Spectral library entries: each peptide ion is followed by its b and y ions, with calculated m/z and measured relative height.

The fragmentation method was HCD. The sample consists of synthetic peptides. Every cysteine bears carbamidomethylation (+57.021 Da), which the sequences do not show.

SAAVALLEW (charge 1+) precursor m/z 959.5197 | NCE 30
159.08	8 b2
230.11	51 b3
329.18	37 b4
400.22	100 b5
513.30	67 b6
626.39	16 b7

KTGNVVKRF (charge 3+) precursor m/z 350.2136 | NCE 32
166.09	2 y1
275.18	4 y4^2
287.17	1 b3
322.19	21 y2
324.71	6 y5^2
381.73	7 y6^2
401.21	6 b4
410.25	20 y7^2
450.28	95 y3
460.77	20 y8^2
500.28	7 b5
549.35	100 y4
648.42	32 y5
762.46	18 y6
819.48	13 y7

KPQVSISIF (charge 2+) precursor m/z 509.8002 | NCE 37
166.09	100 y1
226.15	7 b2
279.17	8 y2
354.21	6 b3
370.72	3 b7^2
453.28	12 b4
540.31	17 b5
653.40	18 b6
740.43	51 b7
853.51	11 b8

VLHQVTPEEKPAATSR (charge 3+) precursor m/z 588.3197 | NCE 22
213.16	6 b2
301.67	25 y6^2
350.22	33 b3
365.71	11 y7^2
430.24	36 y8^2
478.28	14 b4
543.28	31 y10^2
577.35	14 b5
581.32	19 b10^2
593.81	39 y11^2
602.33	100 y6
643.34	36 y12^2
678.39	25 b6
707.37	64 y13^2
775.90	36 y14^2
832.44	6 y15^2
904.49	25 b8
1033.53	33 b9
1161.63	11 b10

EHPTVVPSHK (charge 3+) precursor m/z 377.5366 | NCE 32
147.11	22 y1
234.63	7 y4^2
267.11	100 b2
284.17	45 y2
371.20	26 y3
465.21	26 b4
468.26	90 y4
564.28	33 b5

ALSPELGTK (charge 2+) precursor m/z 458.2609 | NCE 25
147.11	1 y1
185.13	53 b2
272.16	16 b3
305.18	4 y3
322.68	23 y6^2
366.20	38 y7^2
418.27	7 y4
547.31	6 y5
644.36	52 y6
731.39	100 y7
844.48	2 y8

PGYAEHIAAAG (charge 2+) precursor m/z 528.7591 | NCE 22
147.08	86 y2
155.08	44 b2
218.11	61 y3
289.15	45 y4
318.14	26 b3
384.69	16 b7^2
389.18	12 b4
402.23	24 y5
420.21	48 b8^2
455.72	100 b9^2
491.24	46 b10^2
518.22	16 b5
539.29	17 y6
655.28	31 b6
739.37	11 y8
768.37	23 b7
839.40	19 b8
910.44	16 b9

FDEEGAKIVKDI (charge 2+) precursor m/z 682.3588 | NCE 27
132.10	3 y1
247.13	19 y2
263.10	33 b2
375.22	41 y3
392.15	20 b3
474.29	14 y4
486.79	7 y9^2
521.19	12 b4
551.31	44 y10^2
559.30	13 b10^2
587.38	7 y5
608.82	22 y11^2
616.81	100 b11^2
649.25	9 b6
715.47	13 y6
777.34	7 b7
786.51	6 y7
843.53	32 y8
890.43	26 b8
972.57	17 y9
989.49	68 b9
1101.61	15 y10
1117.59	20 b10
1216.64	7 y11

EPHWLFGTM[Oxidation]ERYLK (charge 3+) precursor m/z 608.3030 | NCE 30
147.11	96 y1
227.10	10 b2
260.20	14 y2
290.18	12 y4^2
364.16	24 b3
428.22	6 y6^2
478.75	14 y7^2
507.26	20 y8^2
579.36	10 y4
580.79	63 y9^2
637.33	73 y10^2
663.32	4 b5
700.82	4 b11^2
708.40	14 y5
730.37	100 y11^2
798.90	35 y12^2
838.90	12 b13^2
855.44	16 y6
867.41	12 b7
956.49	6 y7
1013.51	27 y8
1160.58	18 y9